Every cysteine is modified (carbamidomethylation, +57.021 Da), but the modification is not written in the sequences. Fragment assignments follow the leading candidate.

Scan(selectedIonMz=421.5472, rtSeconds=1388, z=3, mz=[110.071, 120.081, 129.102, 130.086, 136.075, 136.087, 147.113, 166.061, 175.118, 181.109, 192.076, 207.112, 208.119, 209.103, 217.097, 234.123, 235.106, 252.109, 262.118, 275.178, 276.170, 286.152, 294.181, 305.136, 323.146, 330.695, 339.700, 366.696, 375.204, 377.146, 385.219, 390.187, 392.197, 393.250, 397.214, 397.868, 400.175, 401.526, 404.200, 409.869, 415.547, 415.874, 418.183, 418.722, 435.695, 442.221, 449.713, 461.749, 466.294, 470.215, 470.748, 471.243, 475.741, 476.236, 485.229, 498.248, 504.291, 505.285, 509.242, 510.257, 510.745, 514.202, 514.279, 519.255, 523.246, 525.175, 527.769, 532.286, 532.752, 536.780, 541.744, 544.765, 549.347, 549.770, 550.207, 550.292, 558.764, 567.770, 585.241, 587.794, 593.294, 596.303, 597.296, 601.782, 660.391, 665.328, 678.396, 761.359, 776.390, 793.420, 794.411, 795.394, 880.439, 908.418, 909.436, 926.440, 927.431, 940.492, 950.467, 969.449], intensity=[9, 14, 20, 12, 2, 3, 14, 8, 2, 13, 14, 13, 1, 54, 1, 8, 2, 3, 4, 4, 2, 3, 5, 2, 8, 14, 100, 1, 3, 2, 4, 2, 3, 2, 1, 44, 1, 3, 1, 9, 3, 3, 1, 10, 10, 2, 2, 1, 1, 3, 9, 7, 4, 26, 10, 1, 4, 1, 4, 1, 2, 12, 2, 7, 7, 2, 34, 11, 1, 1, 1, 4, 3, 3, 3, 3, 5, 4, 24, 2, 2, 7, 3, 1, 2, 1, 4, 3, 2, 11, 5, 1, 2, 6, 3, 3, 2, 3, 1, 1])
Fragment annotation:
ion	m/z
y1 +K	147.113
y2 +F	294.181
y3 +V	393.250
y4 +R	549.347
y4++	275.178
y5 +E	678.396
y5++	339.700
y6 +D	793.420
y6++	397.214
y7 +F	940.492
y7++	470.748
y8++ +N	527.769
y9++ +H	596.303
y9+++	397.868
b2 +AH	209.103
b3 +N	323.146
b4 +F	470.215
b5 +D	585.241
b7++ +ER	435.695
b8 +V	969.449
b8++	485.229
b9++ +F	558.764
y1-H2O	129.102
y1-NH3	130.086
y2-H2O	276.170
y5-H2O++	330.695
y6-NH3	776.390
y8-NH3++	519.255
b3-H2O	305.136
a2	181.109
a4	442.221
p-H2O+++	415.547
p-NH3+++	415.874
int. NF-CO	234.123
int. HN	252.109
int. NF	262.118
int. ER	286.152
int. NFD	377.146
int. ERV	385.219
int. HNFD	514.202
int. ERVF	532.286
imm H	110.071
imm F	120.081
Sequence: AHNFDERVFK
Posterior probability: 0.99
Other contenders: none close
PTMs: none; Molecular formula: C57H83N17O16; Bond coverage: 9 of 9; Residues the ladder does not order: none

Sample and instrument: Conditions of this sample: run type: standard. Method used for fragmentation: HCD. These are synthetic peptides, not a digest.